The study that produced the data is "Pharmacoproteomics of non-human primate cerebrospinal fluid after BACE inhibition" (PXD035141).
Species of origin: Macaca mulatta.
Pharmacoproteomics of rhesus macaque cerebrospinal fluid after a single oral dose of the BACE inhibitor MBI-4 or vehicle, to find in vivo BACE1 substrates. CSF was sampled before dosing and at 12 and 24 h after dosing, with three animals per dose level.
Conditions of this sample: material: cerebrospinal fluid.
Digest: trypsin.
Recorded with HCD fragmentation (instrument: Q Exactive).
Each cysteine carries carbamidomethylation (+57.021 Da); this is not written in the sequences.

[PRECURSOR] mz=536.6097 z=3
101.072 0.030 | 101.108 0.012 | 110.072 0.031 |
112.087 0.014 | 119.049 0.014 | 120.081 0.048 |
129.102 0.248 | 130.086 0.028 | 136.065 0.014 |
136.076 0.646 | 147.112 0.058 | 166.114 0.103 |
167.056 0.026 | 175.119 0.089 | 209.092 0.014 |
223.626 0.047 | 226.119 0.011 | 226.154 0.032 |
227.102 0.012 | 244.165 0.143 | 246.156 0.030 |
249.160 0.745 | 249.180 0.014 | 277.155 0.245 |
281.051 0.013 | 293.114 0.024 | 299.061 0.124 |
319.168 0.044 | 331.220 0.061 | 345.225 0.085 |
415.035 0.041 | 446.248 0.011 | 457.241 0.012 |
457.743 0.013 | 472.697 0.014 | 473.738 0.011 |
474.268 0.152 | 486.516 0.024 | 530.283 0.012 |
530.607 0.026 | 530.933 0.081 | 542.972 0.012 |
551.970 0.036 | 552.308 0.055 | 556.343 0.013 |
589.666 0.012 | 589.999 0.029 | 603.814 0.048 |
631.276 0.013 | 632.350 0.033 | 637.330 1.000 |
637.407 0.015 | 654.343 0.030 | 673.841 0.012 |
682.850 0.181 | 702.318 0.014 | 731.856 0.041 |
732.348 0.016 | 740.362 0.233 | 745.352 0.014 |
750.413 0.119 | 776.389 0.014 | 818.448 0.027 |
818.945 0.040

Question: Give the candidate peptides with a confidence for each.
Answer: KDGTFLNLASDDRR
Assignment confidence: 99%

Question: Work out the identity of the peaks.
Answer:
a1 101.108
immonium R-17 112.087
immonium F 120.081
y2(2+) 166.114
y1 175.119
y3(2+) 223.626
b2-18 226.119
b2-17 227.102
y2 331.220
y3 446.248
y8(2+) 473.738
y9(2+) 530.283
parent-18(3+) 530.607
parent-17(3+) 530.933
y10(2+) 603.814
y5-17 631.276
y11(2+) 654.343
y12-18(2+) 673.841
y12(2+) 682.850
y6-17 702.318
y13-17(2+) 731.856
y13(2+) 740.362
b7 776.389

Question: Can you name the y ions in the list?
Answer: y1, y2, y3, y8, y9, y10, y11, y12 and y13.